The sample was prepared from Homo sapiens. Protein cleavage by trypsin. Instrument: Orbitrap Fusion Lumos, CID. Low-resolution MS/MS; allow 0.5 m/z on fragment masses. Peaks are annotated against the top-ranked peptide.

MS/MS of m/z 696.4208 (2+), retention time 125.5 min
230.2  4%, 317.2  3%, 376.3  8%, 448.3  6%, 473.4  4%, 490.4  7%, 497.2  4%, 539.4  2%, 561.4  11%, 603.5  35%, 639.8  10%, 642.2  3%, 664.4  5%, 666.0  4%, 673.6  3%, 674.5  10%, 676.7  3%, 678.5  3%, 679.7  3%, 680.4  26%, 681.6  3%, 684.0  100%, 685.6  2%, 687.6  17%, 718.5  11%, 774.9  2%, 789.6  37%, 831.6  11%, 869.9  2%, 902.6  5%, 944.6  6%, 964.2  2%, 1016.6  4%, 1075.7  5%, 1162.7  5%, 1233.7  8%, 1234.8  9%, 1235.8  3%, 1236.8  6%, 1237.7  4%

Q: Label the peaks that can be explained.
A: 376.3 [y1], 490.4 [y2], 603.5 [y3], 718.5 [y4], 831.6 [y5], 944.6 [y6], 1075.7 [y7], 317.2 [b1], 448.3 [b2], 561.4 [b3], 674.5 [b4], 789.6 [b5], 902.6 [b6], 1016.6 [b7], 473.4 [y2-NH3], 687.6 [p-H2O^2]

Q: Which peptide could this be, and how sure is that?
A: [TMT6plex]-SMLLDLNK[TMT6plex] - 0.99

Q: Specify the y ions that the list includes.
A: y1, y2, y3, y4, y5, y6 and y7.

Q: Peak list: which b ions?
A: b1, b2, b3, b4, b5, b6 and b7.